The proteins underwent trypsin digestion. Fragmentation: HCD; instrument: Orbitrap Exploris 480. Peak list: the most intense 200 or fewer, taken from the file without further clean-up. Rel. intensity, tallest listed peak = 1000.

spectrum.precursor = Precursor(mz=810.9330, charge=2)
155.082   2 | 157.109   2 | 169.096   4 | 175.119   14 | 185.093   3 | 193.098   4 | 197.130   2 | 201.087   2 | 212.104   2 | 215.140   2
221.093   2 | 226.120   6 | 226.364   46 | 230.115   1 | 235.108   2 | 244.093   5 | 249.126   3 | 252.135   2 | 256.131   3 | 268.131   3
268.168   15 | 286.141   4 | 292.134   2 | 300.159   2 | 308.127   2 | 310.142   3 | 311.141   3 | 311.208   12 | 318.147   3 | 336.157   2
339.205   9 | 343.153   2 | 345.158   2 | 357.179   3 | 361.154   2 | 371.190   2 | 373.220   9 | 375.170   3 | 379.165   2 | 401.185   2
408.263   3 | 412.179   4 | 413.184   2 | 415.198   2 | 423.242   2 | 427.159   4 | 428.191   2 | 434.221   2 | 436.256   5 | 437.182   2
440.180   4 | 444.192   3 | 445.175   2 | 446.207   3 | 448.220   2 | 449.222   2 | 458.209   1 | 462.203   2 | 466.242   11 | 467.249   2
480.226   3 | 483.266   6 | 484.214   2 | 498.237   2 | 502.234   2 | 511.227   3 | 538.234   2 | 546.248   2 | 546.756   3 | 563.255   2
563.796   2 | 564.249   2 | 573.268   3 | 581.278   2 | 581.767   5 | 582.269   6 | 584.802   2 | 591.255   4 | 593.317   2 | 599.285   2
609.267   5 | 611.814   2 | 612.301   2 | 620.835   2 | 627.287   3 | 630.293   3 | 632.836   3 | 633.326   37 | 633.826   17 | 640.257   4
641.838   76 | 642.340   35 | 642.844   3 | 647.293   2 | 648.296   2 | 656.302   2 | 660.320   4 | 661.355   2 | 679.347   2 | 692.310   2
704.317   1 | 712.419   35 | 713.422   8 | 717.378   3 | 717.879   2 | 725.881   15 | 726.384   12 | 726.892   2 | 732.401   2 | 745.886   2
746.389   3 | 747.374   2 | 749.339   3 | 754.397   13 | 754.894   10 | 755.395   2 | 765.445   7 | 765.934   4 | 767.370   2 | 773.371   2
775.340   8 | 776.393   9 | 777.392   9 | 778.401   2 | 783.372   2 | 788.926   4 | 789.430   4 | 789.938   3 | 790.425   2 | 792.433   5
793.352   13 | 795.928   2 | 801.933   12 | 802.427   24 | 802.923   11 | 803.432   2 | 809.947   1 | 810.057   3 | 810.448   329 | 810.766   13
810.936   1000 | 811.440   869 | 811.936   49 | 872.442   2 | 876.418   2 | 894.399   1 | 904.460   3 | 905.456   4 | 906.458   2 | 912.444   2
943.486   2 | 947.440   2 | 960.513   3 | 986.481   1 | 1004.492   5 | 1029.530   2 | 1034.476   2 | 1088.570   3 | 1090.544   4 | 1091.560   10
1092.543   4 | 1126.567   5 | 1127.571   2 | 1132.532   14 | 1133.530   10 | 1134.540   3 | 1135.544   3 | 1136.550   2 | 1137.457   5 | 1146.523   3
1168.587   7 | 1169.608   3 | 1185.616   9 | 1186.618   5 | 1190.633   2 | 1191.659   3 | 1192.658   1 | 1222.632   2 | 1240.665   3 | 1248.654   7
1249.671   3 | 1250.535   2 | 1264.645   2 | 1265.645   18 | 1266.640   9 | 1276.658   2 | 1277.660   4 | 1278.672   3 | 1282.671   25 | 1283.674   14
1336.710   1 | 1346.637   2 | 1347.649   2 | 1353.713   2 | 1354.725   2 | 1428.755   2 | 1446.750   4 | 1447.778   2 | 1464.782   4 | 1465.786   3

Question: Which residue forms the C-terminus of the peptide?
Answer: That is arginine (R).

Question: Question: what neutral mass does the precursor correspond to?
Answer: That works out to 1619.851 Da: (m/z − 1.00728) × 2.

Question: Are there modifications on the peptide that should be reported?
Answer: Yes. Modification(s): carbamidomethylation on C12.

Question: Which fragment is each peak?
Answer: 175.119 y1+ +R, 373.220 y3+ +PT, 802.427 y6+ +IC[Carbamidomethyl]R, 960.513 y8+ +AS, 1088.570 y10+ +GA, 1185.616 y11+ +P, 593.317 y11++, 1282.671 y12+ +P, 641.838 y12++, 1353.713 y13+ +A, 725.881 y14++ +P, 754.397 y15++ +G, 268.168 b3+ +LGP, 339.205 b4+ +A, 436.256 b5+ +P, 661.355 b8+ +PGA, 732.401 b9+ +A, 1092.543 b12+ +SIC[Carbamidomethyl], 1248.654 b13+ +R, 1446.750 b15+ +PT, 157.109 y1-H2O+, 872.442 y7-NH3+, 943.486 y8-NH3+, 1168.587 y11-NH3+, 584.802 y11-NH3++, 1264.645 y12-H2O+, 1265.645 y12-NH3+, 632.836 y12-H2O++, 633.326 y12-NH3++, 717.378 y14-NH3++, 745.886 y15-NH3++, 1428.755 b15-H2O+, 311.208 a4+, 408.263 a5+, 801.933 precursor-H2O++, 810.936 precursor++, 155.082 int. GP, 169.096 int. PA, 212.104 int. AAS-H2O, 226.120 int. GPA, 230.115 int. AAS, 252.135 int. PPG, 361.154 int. SIC[Carbamidomethyl], 633.826 y12-NH3++ 13C, 642.340 y12++ 13C, 642.844 y12++ 13C2, 717.879 y14-NH3++ 13C, 726.384 y14++ 13C, 726.892 y14++ 13C2, 746.389 y15-NH3++ 13C, 754.894 y15++ 13C, 755.395 y15++ 13C2, 803.432 y6+ 13C, 811.440 precursor++ 13C, 811.936 precursor++ 13C2, 1186.618 y11+ 13C, 1266.640 y12-NH3+ 13C, 1283.674 y12+ 13C, 1354.725 y13+ 13C

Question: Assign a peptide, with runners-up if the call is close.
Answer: LGPAPPGAASIC[Carbamidomethyl]RPTR
How sure: very strong, 99%

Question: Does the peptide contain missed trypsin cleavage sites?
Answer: Zero missed sites.